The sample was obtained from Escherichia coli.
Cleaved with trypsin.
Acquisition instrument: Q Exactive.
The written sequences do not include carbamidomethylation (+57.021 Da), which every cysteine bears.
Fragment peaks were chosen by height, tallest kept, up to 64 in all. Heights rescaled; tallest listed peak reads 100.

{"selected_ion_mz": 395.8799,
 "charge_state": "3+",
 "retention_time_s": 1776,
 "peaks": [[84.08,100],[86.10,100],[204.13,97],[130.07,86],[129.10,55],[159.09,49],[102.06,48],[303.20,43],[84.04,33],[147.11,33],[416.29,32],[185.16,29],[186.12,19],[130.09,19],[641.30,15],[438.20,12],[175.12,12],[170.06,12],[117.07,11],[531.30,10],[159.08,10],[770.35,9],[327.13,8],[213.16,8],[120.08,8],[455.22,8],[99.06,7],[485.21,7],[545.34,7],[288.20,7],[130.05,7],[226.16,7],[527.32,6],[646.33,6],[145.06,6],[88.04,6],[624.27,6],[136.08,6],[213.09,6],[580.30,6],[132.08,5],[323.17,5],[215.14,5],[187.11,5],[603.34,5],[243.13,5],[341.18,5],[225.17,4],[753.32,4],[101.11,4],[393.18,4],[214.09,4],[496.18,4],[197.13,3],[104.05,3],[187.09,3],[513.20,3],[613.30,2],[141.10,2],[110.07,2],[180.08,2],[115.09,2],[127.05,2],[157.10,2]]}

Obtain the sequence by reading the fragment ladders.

A neutral mass of 1184.618 Da follows from the precursor at m/z 395.8799 with charge 3+.

y series (read from the C-terminus; start 19.018, water plus a proton):
y1 147.11: +128.09 = K
y2 204.13: +57.02 = G
y3 303.20: +99.07 = V
y4 416.29: +113.09 = L/I
The gap from the last y ion to the whole peptide (MH+) is 769.34, which corresponds to a gap of unknown composition

b ions in order from the N-terminus, measured from a proton (1.007):
b2 226.16: +225.15 = a gap (could be K + P, in either order)
b3 341.18: +115.02 = D
b4 455.22: +114.04 = N
b5 641.30: +186.08 = W
b6 770.35: +129.05 = E

These singly charged ions give only part of the sequence: <gap 225.15>DNWELVGK. Mass does not tell L from I, so L stands for either.

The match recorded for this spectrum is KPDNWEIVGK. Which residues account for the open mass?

225.15: KP, 225.148 by calculation
Peptide mass: 1184.619 Da (calculated).

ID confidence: 0.99
Fragment ions: 84.04 E-H2O immonium, 84.08 K-NH3 immonium, 86.10 L/I immonium, 88.04 D immonium, 101.11 a1+, 102.06 E immonium, 129.10 y1-H2O+, 130.09 y1-NH3+, 147.11 y1+, 157.10 internal VG, 159.09 W immonium, 185.16 internal IV-CO, 186.12 y2-H2O+, 187.11 y2-NH3+, 204.13 y2+, 213.09 internal PD, 213.16 internal IV, 215.14 internal EI-CO, 226.16 b2+, 243.13 internal EI, 303.20 y3+, 323.17 b3-H2O+, 327.13 internal PDN, 341.18 b3+, 416.29 y4+, 438.20 b4-NH3+, 455.22 b4+, 527.32 y5-H2O+, 613.30 a5+, 624.27 b5-NH3+, 641.30 b5+, 753.32 b6-NH3+, 770.35 b6+